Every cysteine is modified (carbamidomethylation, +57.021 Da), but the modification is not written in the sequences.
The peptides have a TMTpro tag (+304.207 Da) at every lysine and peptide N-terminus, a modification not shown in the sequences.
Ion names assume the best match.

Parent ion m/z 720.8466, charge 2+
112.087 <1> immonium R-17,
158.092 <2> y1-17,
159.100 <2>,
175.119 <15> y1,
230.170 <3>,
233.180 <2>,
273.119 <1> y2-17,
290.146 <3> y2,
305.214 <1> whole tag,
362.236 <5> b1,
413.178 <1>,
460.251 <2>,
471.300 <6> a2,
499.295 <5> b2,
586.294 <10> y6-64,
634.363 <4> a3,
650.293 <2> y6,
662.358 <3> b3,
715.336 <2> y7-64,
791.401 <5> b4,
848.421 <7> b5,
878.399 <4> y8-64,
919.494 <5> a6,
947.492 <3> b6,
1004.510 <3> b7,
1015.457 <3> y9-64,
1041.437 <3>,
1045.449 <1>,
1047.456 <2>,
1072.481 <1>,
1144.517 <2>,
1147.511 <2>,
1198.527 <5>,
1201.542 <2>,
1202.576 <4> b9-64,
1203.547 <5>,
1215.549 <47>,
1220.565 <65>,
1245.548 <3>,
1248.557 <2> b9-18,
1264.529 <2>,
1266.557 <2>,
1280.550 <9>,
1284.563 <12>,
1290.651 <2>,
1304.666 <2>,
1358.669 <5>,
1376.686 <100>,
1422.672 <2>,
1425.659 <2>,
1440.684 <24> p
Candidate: GHYEGVGM(+15.99)DR
Certainty: 99%
PTMs: oxidation on M8
Formula: C54[13C]7H94N16[15N]2O20S
Calculated monoisotopic mass: 1439.6788 Da
Matched intensity: 30%

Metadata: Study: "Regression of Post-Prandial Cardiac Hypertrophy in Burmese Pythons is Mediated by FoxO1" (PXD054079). The sample is from Python bivittatus. Digest: trypsin. Instrument | Q Exactive HF-X. Fragment peaks have been charge-reduced to 1+ wherever their charge could be determined.